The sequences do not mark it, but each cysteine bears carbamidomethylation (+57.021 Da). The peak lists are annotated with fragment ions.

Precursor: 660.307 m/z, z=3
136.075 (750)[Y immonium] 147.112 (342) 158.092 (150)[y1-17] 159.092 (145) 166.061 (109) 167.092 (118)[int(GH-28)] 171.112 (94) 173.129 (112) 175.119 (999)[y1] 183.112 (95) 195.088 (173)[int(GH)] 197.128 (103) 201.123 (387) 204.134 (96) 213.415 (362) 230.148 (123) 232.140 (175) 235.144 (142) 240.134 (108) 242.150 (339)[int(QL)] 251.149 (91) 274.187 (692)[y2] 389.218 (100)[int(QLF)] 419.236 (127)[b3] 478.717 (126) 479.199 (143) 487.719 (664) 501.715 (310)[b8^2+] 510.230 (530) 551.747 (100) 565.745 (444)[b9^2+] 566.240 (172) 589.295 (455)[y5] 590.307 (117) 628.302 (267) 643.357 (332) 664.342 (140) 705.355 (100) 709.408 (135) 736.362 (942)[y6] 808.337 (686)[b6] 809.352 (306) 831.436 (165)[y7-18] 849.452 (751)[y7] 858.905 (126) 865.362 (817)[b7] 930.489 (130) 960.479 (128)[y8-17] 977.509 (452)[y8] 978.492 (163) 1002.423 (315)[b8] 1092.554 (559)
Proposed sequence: RYVCNDGHQLFGEEVR
Match confidence: strong, 90%
Elemental formula: C84H127N27O27S | Monoisotopic mass: 1977.9115 Da | Explained intensity: 57% | Bonds covered: 9 of 15 | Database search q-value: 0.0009 | Protein: Sushi, von Willebrand factor type A, EGF and pentraxin domain-containing protein 1 (DPMN_082738, A0A9D3Y9T2) | Organism: Dreissena polymorpha | Measured neutral mass: 1977.899 Da

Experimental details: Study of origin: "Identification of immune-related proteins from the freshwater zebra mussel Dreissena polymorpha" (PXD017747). Source organism: Dreissena polymorpha. Digested with trypsin. Data acquired on Q Exactive HF.